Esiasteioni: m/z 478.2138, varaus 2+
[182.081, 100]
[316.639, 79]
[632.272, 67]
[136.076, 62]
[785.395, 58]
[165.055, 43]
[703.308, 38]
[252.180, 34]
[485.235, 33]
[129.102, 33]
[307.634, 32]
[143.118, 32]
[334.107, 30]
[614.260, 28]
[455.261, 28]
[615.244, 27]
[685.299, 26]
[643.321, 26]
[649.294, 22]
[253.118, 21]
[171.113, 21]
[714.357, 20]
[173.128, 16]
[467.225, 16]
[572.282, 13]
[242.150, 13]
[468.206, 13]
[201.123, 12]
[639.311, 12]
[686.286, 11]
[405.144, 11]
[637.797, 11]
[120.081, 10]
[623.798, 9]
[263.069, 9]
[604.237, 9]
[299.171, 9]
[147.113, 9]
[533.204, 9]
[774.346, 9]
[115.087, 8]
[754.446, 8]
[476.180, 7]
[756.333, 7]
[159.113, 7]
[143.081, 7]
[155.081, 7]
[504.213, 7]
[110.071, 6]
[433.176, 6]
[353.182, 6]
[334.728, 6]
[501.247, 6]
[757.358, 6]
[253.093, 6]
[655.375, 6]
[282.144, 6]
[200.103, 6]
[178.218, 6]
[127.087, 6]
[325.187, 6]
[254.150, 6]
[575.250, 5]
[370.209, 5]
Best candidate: QAVADM[+15.9949]AAY [secure, 99%]
Molecular formula: C40H62N10O15S; Precursor mass error: +1.4 ppm; Matched intensity: 52%; Bonds covered: 7 of 8; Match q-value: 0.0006; Taxon: Homo sapiens; Precursor neutral mass: 954.413 Da; Order not fixed by the main ion series: Q1-A2
What each peak is:
182.08,y1
253.12,y2
200.10,b2
299.17,b3
370.21,b4
485.24,b5
632.27,b6
703.31,b7
774.35,b8
282.14,b3-NH3
353.18,b4-NH3
467.23,b5-H2O
468.21,b5-NH3
614.26,b6-H2O
615.24,b6-NH3
639.31,b7-CH4SO
685.30,b7-H2O
686.29,b7-NH3
115.09,int(AA-CO)
143.08,int(AA)
143.12,int(AV-CO)
171.11,int(AV)
242.15,int(AVA)
263.07,int(DM[+15.9949])
334.11,int(ADM[+15.9949])
405.14,int(ADM[+15.9949]A)
433.18,int(VADM[+15.9949])
136.08,imm Y

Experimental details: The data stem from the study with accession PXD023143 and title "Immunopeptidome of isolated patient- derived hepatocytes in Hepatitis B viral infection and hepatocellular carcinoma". The specimen is from Homo sapiens. Digestion: none; peptides measured without protease treatment. MS2 spectra: HCD, acquired on Orbitrap Fusion Lumos.